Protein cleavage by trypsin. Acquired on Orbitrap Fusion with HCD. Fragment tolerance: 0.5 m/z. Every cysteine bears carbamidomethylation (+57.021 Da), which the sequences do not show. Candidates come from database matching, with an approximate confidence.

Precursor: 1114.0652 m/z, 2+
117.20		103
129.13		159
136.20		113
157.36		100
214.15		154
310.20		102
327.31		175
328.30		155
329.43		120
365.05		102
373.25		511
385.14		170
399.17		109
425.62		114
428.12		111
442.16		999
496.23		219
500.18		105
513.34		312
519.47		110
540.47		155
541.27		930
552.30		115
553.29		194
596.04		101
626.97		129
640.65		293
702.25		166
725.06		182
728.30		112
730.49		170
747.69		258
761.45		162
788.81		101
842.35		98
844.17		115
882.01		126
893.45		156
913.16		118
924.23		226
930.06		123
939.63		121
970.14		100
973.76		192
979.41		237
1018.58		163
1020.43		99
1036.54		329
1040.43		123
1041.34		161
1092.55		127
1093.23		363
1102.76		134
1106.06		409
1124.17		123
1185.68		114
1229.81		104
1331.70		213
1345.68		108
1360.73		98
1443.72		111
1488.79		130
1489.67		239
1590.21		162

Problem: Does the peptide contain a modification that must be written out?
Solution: Yes, specifically carbamylation on the N-terminus.

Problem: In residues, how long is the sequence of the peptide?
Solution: 20 amino acid residues.

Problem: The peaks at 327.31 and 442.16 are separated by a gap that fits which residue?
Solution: Difference 114.85, in line with aspartate (D) (residue mass 115.03).

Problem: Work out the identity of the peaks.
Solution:
129.13 a1+ or y1-H2O+
157.36 b1+
214.15 b2+
327.31 b3+
373.25 y3+
442.16 b4+
513.34 a5+
541.27 b5+
640.65 b6+
730.49 y7+
844.17 y15++
893.45 y16++
973.76 y9+
979.41 b9-NH3+
1102.76 y10+
1360.73 y12+
1488.79 y13+

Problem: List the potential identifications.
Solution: (+43.01)-LGLDVVVQEEEWGTGAKPEK
P(correct): 90%

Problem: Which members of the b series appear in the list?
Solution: b1, b2, b3, b4, b5 and b6.

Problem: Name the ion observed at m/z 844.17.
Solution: m/z 844.17 is labelled y15++, which refers to the last 15 residues (VVQEEEWGTGAKPEK), charge 2+.

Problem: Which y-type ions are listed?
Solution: y3, y7, y9, y10, y12, y13, y15 and y16.

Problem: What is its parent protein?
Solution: Serine--glyoxylate aminotransferase (KEC54_10185, A0AAX3WMZ9), residues 106 to 125; it is shared, with other genes numbering 1.